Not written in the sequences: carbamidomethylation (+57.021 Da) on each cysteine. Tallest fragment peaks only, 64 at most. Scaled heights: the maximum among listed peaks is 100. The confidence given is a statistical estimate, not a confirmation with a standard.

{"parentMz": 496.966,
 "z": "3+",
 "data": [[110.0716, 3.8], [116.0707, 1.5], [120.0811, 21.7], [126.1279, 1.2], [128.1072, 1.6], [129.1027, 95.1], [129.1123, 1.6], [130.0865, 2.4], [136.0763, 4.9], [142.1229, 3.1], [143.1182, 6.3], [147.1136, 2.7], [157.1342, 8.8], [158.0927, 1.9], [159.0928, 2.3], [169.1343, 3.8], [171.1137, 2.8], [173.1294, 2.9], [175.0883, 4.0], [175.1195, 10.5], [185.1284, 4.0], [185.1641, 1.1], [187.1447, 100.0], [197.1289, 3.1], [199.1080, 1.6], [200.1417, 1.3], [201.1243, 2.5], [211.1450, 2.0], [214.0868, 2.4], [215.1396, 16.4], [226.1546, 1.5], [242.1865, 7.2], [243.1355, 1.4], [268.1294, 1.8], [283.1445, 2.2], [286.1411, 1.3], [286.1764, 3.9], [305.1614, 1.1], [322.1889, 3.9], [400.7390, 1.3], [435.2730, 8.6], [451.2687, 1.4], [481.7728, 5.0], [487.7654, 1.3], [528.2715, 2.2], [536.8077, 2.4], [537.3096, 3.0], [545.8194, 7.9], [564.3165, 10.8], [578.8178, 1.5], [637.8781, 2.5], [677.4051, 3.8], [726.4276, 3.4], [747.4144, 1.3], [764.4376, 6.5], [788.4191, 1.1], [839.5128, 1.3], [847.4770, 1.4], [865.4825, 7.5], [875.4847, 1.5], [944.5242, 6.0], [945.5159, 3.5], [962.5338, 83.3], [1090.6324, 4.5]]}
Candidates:
* TLALKPTSLELFR	0.99
Calculated mass: 1487.8712 Da
Bond coverage: 11 of 12
Protein's organism: Homo sapiens
Stretches of unproven order: T1-L2
Peak annotations: a2 (187.1447), y8 (962.5338), F immonium (120.0811), b2 (215.1396), y4 (564.3165), y1 (175.1195), internal LA-CO (157.1342), y3 (435.2730), y9^2 (545.8194), y7 (865.4825), internal LK (242.1865), y6 (764.4376), y8-H2O (944.5242), y8^2 (481.7728), y9 (1090.6324), internal LA (185.1284), y2 (322.1889), b3 (286.1764), y5 (677.4051), y8-NH3 (945.5159), b2-H2O (197.1289), y9-NH3^2 (537.3096), internal SL-CO (173.1294), internal PT-CO (171.1137), y11^2 (637.8781), internal SL (201.1243), y9-H2O^2 (536.8077), internal PTSLE (528.2715), y1-NH3 (158.0927), internal PTS-H2O (268.1294), internal PT (199.1080), internal KP (226.1546), internal LE (243.1355), y7-H2O (847.4770), internal PTS (286.1411), y6-NH3 (747.4144), y2-NH3 (305.1614)

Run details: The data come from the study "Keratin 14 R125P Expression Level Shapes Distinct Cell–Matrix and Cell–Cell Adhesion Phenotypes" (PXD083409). The sample derives from Homo sapiens. Sample conditions: material: integrin adhesion complexes from keratinocytes; time: 72 h culture; extract: DTBP-crosslinked integrin adhesion complex isolation, in-gel trypsin digestion. The peptides result from digestion with trypsin. Instrument = Q Exactive HF.